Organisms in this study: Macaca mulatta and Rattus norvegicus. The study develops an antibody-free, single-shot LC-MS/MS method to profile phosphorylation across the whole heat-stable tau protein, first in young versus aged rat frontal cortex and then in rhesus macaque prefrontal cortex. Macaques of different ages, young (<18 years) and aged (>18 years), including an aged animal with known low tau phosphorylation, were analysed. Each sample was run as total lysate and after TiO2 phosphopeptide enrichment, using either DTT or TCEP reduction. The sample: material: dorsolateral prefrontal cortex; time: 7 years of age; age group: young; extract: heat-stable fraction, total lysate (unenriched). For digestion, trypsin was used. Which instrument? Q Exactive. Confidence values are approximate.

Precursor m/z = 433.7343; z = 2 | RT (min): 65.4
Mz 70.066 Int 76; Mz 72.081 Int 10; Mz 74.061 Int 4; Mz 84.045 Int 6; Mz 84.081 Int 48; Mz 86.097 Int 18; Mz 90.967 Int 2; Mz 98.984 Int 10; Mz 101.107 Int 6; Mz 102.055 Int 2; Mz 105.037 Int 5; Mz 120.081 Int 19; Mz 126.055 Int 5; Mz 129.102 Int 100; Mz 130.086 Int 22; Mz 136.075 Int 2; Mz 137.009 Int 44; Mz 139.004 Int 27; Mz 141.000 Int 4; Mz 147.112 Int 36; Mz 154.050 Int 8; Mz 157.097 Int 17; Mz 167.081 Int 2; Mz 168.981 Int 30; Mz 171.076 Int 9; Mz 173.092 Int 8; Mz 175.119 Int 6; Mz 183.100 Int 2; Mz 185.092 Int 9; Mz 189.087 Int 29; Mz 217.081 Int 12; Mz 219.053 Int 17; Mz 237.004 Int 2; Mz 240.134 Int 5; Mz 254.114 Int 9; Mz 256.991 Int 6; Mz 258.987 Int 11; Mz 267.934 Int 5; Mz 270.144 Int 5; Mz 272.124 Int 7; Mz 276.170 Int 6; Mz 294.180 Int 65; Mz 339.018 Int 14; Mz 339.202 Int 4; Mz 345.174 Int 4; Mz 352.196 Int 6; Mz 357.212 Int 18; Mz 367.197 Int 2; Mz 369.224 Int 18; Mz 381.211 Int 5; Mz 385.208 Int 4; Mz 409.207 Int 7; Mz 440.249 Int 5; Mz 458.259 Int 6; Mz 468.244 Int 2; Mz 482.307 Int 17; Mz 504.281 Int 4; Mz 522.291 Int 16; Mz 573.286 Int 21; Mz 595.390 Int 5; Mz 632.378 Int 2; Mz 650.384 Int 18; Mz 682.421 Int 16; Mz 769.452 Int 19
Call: SEKLDFK [99%]
Modifications: none; Calculated mass: 865.4545 Da; Explained intensity: 51%; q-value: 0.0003; Observed mass: 865.454 Da; Residues the ladder does not order: S1-E2
Ion assignments:
- y1-H2O, 129.102
- y2, 294.180
- imm(K-NH3), 84.081
- y1, 147.112
- a2, 189.087
- y1-NH3, 130.086
- b5, 573.286
- imm(F), 120.081
- imm(L/I), 86.097
- y5, 650.384
- int. KLD, 357.212
- y4, 522.291
- b2, 217.081
- y3, 409.207
- y2-H2O, 276.170
- imm(K), 101.107
- imm(E-H2O), 84.045
- b4, 458.259
- b4-H2O, 440.249
- y6-H2O++, 381.211
- y4-H2O, 504.281
- b3, 345.174
- imm(E), 102.055
- y5-H2O, 632.378